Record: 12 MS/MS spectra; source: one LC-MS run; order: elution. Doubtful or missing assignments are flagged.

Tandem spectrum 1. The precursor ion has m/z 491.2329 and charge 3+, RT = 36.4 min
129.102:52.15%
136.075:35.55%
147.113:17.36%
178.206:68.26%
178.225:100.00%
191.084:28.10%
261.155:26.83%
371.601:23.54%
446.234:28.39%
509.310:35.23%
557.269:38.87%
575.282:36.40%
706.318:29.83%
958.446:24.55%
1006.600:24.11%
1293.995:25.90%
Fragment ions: 129.102 = y(1)-H2O+; 557.269 = y(5)-H2O+; 575.282 = y(5)+; 136.075 = immonium Y; 706.318 = y(6)+; 446.234 = y(4)+; 261.155 = y(2)+; 147.113 = y(1)+
First choice: VK[GG]SSYSMENANK
Assignment confidence: 0.90
Molecular formula: C60H98N18O23S | Precursor error: -0.3 ppm

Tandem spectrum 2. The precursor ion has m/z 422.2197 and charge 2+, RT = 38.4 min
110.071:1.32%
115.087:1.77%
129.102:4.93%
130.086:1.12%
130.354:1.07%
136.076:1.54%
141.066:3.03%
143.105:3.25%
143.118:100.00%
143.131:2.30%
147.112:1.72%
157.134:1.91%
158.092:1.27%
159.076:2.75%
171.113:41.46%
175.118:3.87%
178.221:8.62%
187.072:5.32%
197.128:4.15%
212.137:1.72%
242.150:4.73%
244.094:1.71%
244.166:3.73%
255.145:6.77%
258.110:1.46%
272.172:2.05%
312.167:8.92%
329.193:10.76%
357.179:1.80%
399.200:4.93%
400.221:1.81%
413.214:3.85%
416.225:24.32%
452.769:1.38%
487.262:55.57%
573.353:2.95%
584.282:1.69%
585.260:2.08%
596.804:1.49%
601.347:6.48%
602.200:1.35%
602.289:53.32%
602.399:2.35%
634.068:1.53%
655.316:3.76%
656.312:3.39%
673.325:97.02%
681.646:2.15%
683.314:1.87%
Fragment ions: 143.118 = a(2)+; 673.325 = y(7)+; 487.262 = y(5)+; 602.289 = y(6)+; 171.113 = b(2)+; 416.225 = y(4)+; 329.193 = y(3)+; 312.167 = y(3)-NH3+; 255.145 = y(2)-NH3+; 187.072 = internal-AD; 399.200 = y(4)-NH3+; 242.150 = b(3)+; 175.118 = y(1)+; 413.214 = precursor-H2O++; 655.316 = y(7)-H2O+; 141.066 = internal-AS-H2O; 159.076 = internal-AS; 585.260 = y(6)-NH3+; 272.172 = y(2)+; 357.179 = b(4)+; 584.282 = y(6)-H2O+; 258.110 = internal-ADA; 158.092 = y(1)-NH3+
First choice: GLADASGPR
Assignment confidence: 0.99
Molecular formula: C34H58N12O13 | Precursor error: +0.3 ppm

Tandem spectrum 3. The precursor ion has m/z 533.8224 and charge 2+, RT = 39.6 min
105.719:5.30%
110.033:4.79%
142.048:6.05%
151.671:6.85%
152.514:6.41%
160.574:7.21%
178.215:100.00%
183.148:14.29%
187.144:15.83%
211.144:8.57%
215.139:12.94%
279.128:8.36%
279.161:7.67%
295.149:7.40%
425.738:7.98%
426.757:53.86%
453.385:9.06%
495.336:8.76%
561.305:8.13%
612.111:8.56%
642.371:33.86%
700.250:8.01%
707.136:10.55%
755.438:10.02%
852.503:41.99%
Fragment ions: 426.757 = y(6)++; 852.503 = y(6)+; 642.371 = y(4)+; 187.144 = a(2)+; 183.148 = internal-PI-CO; 215.139 = b(2)+; 755.438 = y(5)+; 211.144 = internal-PI
First choice: ITPIQK[GG]PR
Assignment confidence: 0.90
Molecular formula: C47H83N15O13 | Precursor error: +0.7 ppm

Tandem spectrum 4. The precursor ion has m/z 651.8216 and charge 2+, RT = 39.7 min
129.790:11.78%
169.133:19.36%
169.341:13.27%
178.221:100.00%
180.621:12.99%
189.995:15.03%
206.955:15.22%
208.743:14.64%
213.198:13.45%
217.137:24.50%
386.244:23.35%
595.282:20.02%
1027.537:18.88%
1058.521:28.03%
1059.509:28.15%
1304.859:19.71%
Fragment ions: 1058.521 = y(9)+; 217.137 = a(2)+; 386.244 = y(4)+; 595.282 = y(10)++
First choice: LMGEDEK[GG]PAAK
Assignment confidence: 0.85
Molecular formula: C54H91N15O20S | Precursor error: +0.1 ppm

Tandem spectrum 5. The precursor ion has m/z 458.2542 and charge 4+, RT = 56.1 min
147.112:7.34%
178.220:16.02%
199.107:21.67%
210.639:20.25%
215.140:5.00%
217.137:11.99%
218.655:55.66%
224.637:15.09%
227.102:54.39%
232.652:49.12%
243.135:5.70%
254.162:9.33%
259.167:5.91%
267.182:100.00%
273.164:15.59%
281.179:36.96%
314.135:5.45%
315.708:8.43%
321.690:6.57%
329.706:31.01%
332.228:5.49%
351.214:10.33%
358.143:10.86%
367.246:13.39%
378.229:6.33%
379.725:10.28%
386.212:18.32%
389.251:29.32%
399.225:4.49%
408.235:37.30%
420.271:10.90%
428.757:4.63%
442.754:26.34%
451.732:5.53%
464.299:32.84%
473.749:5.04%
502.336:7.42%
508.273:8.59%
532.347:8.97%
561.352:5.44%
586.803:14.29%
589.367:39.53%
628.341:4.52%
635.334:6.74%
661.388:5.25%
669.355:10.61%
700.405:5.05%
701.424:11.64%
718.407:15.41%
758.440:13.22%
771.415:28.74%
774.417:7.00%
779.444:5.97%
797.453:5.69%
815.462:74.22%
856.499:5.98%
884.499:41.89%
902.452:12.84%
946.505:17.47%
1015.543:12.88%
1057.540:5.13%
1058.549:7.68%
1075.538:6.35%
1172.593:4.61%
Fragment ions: 815.462 = y(6)+; 227.102 = internal-PE; 232.652 = b(4)++; 884.499 = b(8)+; 589.367 = y(4)+; 408.235 = y(6)++; 281.179 = b(5)++; 464.299 = b(4)+; 329.706 = b(6)++; 389.251 = y(2)+; 442.754 = b(8)++; 199.107 = internal-PE-CO; 946.505 = y(7)+; 718.407 = y(5)+; 586.803 = y(9)++; 367.246 = b(3)+; 1015.543 = b(9)+; 358.143 = internal-PEM; 669.355 = internal-PESLK[GG]; 351.214 = internal-PRP; 254.162 = internal-PR; 508.273 = b(9)++; 502.336 = y(3)+; 147.112 = y(1)+; 635.334 = y(10)++; 1075.538 = y(8)+; 378.229 = b(7)++; 856.499 = a(8)+; 797.453 = y(6)-H2O+; 314.135 = internal-PES; 561.352 = b(5)+; 1057.540 = y(8)-H2O+; 700.405 = y(5)-H2O+; 1172.593 = y(9)+; 399.225 = y(6)-H2O++
First choice: LPRPPPPEMPESLK[GG]K
Assignment confidence: 0.99
Molecular formula: C82H136N22O23S | Precursor error: +0.4 ppm

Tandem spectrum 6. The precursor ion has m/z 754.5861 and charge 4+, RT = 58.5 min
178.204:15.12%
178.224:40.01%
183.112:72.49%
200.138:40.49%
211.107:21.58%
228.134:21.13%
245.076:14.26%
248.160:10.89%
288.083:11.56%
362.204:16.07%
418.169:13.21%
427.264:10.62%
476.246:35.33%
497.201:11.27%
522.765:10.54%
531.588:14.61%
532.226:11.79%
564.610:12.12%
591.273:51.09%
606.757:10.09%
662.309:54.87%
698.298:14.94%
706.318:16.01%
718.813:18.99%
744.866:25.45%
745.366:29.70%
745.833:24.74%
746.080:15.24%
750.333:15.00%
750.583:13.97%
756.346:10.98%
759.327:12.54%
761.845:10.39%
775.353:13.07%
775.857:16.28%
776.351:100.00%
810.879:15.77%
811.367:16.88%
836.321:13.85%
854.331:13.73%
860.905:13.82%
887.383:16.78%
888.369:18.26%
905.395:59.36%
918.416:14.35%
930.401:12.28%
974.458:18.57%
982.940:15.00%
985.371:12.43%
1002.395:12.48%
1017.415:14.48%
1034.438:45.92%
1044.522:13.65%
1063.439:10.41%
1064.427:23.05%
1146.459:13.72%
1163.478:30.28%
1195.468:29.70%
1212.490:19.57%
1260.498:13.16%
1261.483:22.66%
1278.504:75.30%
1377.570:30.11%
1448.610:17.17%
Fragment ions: 776.351 = y(7)+; 1278.504 = y(11)+; 905.395 = y(8)+; 662.309 = y(6)+; 591.273 = y(5)+; 1034.438 = y(9)+; 200.138 = a(2)+; 476.246 = y(4)+; 1163.478 = y(10)+; 1377.570 = y(12)+; 1195.468 = b(11)-NH3+; 1064.427 = b(10)-NH3+; 1261.483 = y(11)-NH3+; 211.107 = b(2)-NH3+; 228.134 = b(2)+; 1212.490 = b(11)+; 718.813 = b(12)-H2O++; 888.369 = y(8)-NH3+; 1448.610 = y(13)+; 811.367 = b(14)-NH3++; 887.383 = y(8)-H2O+; 775.857 = b(13)-H2O++ 13C; 362.204 = y(3)+; 810.879 = b(14)-H2O++; 750.333 = precursor-NH3++++; 982.940 = b(17)-NH3++; 1017.415 = y(9)-NH3+; 918.416 = b(16)-NH3++; 245.076 = internal-DE; 750.583 = precursor-NH3++++ 13C; 836.321 = b(8)-NH3+; 860.905 = b(15)-NH3++; 1146.459 = y(10)-NH3+; 418.169 = b(8)-H2O++; 1260.498 = y(11)-H2O+; 775.353 = b(13)-H2O++; 759.327 = y(7)-NH3+; 532.226 = b(10)-H2O++; 288.083 = internal-DGD; 497.201 = b(5)-H2O+; 248.160 = y(2)+; 427.264 = internal-K[GG]LA; 1063.439 = b(10)-H2O+
First choice: QVDGDNSHVEMK[GG]LAVDEEENADNNTK
Assignment confidence: 0.99
Molecular formula: C120H191N37O52S | Precursor error: -0.2 ppm

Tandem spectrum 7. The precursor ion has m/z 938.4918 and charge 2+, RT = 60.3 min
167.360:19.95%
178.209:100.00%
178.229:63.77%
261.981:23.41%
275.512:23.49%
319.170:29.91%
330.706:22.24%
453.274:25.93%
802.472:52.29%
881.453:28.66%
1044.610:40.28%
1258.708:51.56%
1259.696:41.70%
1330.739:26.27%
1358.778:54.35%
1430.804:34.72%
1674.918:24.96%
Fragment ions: 802.472 = y(8)+; 1258.708 = y(11)+; 1044.610 = y(9)+; 1430.804 = y(13)+; 319.170 = y(3)+
First choice: TSQETADVK[GG]ASVLLGSR
Assignment confidence: 0.90
Molecular formula: C77H134N24O30 | Precursor error: -0.4 ppm

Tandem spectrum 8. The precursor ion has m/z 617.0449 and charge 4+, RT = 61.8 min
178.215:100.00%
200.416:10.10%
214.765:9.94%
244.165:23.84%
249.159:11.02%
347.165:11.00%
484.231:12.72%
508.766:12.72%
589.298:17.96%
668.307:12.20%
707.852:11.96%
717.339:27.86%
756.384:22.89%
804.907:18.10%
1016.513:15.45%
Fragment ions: 717.339 = b(12)-H2O++; 244.165 = y(2)+; 756.384 = y(13)++; 804.907 = y(14)++; 707.852 = y(12)++; 249.159 = a(2)+
First choice: YIC[Carbamidomethyl]TGDFPPGTK[GG]GNTFVHDPK
Assignment confidence: 0.60

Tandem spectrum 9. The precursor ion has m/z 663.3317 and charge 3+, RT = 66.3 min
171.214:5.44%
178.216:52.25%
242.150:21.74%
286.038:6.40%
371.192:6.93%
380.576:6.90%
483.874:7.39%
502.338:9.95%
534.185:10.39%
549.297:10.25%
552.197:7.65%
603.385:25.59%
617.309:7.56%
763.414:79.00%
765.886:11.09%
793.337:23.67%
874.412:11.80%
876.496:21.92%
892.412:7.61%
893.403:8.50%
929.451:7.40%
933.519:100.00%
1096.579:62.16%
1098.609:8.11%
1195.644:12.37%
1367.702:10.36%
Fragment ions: 933.519 = y(7)+; 763.414 = y(5)+; 1096.579 = y(8)+; 603.385 = y(4)+; 793.337 = b(7)+; 876.496 = y(6)+; 242.150 = b(2)+; 1195.644 = y(9)+; 765.886 = y(12)++; 1367.702 = y(11)+; 502.338 = y(3)+; 892.412 = b(8)+; 617.309 = internal-IC[Carbamidomethyl]TK[GG]; 929.451 = y(15)-NH3++; 371.192 = b(3)+
First choice: IQESYGDVYGIC[Carbamidomethyl]TK[GG]LK
Assignment confidence: 0.99
Molecular formula: C87H138N22O29S | Precursor error: +0.6 ppm

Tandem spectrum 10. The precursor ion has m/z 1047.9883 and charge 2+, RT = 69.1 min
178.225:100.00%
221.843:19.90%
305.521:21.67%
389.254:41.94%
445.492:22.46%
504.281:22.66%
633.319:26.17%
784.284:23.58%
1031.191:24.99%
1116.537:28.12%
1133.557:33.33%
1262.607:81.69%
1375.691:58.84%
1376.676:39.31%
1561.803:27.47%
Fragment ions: 1262.607 = y(9)+; 1375.691 = y(10)+; 389.254 = y(2)+; 1133.557 = y(8)+; 1116.537 = y(8)-NH3+; 633.319 = y(4)+; 504.281 = y(3)+
First choice: TSEESWIEQQMLEDK[GG]K
Assignment confidence: 0.90
Molecular formula: C88H139N23O34S | Precursor error: +2.1 ppm

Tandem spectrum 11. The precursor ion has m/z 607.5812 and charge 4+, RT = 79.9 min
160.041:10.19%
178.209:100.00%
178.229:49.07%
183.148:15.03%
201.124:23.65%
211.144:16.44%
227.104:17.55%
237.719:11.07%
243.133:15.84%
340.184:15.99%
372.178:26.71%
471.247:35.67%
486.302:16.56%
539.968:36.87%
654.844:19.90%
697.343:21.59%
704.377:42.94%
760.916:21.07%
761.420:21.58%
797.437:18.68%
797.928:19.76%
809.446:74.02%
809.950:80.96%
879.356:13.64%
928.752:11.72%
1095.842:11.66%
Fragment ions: 809.950 = y(13)++ 13C; 809.446 = y(13)++; 704.377 = y(11)++; 539.968 = y(13)+++; 471.247 = b(4)+; 372.178 = b(3)+; 697.343 = b(6)+; 761.420 = y(12)++ 13C; 760.916 = y(12)++; 654.844 = y(10)++; 243.133 = b(2)+
First choice: IEEVPELPLVVEDKVEGYK[GG]K
Assignment confidence: 0.60
Lower-ranked matches: IEEVPELPLVVEDK[GG]VEGYKK [0.20]; IEEVPELPLVVEDKVEGYKK[GG] [0.10]
Same sequence; the site is what is uncertain.

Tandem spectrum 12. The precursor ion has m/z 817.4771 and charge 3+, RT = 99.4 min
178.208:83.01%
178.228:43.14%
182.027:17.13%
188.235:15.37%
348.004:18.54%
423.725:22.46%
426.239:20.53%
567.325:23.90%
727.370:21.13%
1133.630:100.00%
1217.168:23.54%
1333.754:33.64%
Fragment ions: 1133.630 = y(10)+; 1333.754 = y(12)+; 567.325 = y(10)++
First choice: IPQAALAK[GG]PISIPTNLVSLFSR
Assignment confidence: 0.60

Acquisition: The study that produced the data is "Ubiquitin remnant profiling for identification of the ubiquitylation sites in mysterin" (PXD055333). Source organism: Homo sapiens. The study maps ubiquitylation sites in the ubiquitin ligase mysterin by ubiquitin remnant (K-ε-GG) profiling. HEK293T cells transiently expressed FLAG-tagged wild-type mysterin or its RING finger, RZ finger, ATPase, or combined mutants, or an empty mock control, each in duplicate. Sample conditions: strain: HEK293T; material: cells; extract: K-ε-GG ubiquitin remnant peptide enrichment. Protein cleavage by trypsin. Spectra were recorded on Orbitrap Fusion Lumos using HCD fragmentation.